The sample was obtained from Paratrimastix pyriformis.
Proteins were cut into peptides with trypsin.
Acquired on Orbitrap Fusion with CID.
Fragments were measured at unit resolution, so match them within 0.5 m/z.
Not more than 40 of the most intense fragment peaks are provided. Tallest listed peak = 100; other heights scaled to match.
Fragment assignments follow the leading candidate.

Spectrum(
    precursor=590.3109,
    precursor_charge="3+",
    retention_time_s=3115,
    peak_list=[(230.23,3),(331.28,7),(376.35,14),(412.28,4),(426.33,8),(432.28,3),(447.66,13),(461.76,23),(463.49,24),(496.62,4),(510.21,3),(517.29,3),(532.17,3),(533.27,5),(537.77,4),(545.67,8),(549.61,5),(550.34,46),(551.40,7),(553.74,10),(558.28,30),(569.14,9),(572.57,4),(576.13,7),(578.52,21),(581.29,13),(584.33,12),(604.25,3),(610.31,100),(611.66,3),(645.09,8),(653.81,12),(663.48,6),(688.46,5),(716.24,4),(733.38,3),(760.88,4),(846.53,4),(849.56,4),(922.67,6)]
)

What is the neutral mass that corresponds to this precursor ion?
Neutral mass: 1767.911 Da; formula: (m/z − 1.00728) × 3.

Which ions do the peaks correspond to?
  376.35 y1+
  463.49 y2+
  550.34 y3+
  663.48 y4+
  716.24 b4+
  432.28 b5++
  553.74 b7++
  610.31 b8++
  653.81 b9++
  645.09 b9-H2O++
  584.33 prec-H2O+++
  551.40 y3+ isotope

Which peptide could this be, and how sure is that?
(tmt)-QTEQM(ox)ENISSK(tmt)
Confidence in the match: confident, 99%

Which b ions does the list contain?
b4, b5, b7, b8 and b9.

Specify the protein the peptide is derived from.
t-SNARE coiled-coil homology domain-containing protein (PAPYR_6142, A0ABQ8UIF0), residues 197 to 207.

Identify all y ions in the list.
y1, y2, y3 and y4.

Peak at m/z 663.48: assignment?
The peak at m/z 663.48 is the ion y4+, which here means the last 4 residues (ISSK), charge 1+.